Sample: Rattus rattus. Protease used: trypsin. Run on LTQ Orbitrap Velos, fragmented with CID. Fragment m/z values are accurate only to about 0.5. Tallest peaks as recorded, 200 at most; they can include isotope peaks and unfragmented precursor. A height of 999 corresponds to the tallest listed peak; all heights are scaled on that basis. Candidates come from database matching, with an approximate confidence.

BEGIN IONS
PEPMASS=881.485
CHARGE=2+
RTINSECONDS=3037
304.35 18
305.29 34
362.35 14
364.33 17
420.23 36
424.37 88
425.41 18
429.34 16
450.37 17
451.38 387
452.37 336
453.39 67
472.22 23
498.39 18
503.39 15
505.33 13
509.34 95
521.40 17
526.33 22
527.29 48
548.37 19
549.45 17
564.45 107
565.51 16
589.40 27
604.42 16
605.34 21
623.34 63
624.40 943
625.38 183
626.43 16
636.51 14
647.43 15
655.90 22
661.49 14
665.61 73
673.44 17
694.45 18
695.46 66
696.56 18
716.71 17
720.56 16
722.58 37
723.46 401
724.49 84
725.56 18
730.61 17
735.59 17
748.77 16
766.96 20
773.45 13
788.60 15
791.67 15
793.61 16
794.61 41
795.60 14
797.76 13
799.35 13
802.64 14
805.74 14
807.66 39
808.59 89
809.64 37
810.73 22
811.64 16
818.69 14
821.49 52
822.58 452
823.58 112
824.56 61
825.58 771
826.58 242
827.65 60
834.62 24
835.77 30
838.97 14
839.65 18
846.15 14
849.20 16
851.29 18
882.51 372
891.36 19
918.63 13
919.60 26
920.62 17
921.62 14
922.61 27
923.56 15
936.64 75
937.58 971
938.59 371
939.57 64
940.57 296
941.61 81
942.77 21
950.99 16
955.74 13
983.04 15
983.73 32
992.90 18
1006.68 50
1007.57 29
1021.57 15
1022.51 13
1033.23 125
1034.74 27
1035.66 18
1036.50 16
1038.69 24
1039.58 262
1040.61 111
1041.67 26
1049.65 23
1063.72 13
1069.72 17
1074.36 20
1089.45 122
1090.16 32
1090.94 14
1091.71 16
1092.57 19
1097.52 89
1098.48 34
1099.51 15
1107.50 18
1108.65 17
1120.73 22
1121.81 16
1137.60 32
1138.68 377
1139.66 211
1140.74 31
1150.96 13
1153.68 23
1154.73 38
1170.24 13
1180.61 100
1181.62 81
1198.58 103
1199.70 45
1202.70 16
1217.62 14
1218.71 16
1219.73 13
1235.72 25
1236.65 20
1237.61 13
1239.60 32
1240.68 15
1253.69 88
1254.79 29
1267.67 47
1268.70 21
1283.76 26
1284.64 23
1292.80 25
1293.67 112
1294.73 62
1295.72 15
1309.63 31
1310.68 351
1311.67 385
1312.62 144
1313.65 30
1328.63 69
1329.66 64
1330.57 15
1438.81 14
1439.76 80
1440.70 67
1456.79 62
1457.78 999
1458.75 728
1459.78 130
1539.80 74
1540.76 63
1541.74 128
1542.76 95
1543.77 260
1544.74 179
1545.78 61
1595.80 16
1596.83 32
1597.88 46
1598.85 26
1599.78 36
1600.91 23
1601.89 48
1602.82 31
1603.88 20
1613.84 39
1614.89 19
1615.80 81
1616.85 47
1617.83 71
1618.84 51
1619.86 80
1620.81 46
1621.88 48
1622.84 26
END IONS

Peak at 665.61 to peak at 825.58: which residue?
It works out to 159.97, which fits cysteine (C) with carbamidomethylation (residue mass 160.03).

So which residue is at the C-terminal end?
Lysine, i.e. K.

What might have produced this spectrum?
[+304.2054]-FGDVVDC[+57.0215]TLK[+304.2054]
Est. probability: 0.99

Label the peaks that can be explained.
451.38 y1 | 564.45 y2 | 665.61 y3 | 825.58 y4 | 940.57 y5 | 1039.58 y6 | 1138.68 y7 | 1253.69 y8 | 1310.68 y9 | 655.90 y9++ | 509.34 b2 | 624.40 b3 | 723.46 b4 | 822.58 b5 | 937.58 b6 | 1097.52 b7 | 1198.58 b8 | 1311.67 b9 | 808.59 y4-NH3 | 922.61 y5-H2O | 1120.73 y7-H2O | 1235.72 y8-H2O | 1292.80 y9-H2O | 919.60 b6-H2O | 1180.61 b8-H2O | 1293.67 b9-H2O | 424.37 a1 | 695.46 a4 | 1283.76 a9 | 565.51 y2 iso1 | 625.38 b3 iso1 | 724.49 b4 iso1 | 809.64 y4-NH3 iso1 | 823.58 b5 iso1 | 826.58 y4 iso1 | 920.62 b6-H2O iso1 | 938.59 b6 iso1 | 941.61 y5 iso1 | 1040.61 y6 iso1 | 1098.48 b7 iso1 | 1121.81 y7-H2O iso1 | 1139.66 y7 iso1 | 1181.62 b8-H2O iso1 | 1199.70 b8 iso1 | 1236.65 y8-H2O iso1 | 1254.79 y8 iso1 | 1294.73 b9-H2O iso1 | 1312.62 b9 iso1

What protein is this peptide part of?
Heterogeneous nuclear ribonucleoprotein D0 (Hnrnpd, Q9JJ54, Rattus norvegicus), residues 118 to 127; number of other genes with the same peptide: 1.

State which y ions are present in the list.
y1, y2, y3, y4, y5, y6, y7, y8 and y9.

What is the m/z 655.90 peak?
mz=655.90; ion=y9++; description=the last 9 residues (GDVVDCTLK), charge 2+

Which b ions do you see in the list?
b2, b3, b4, b5, b6, b7, b8 and b9.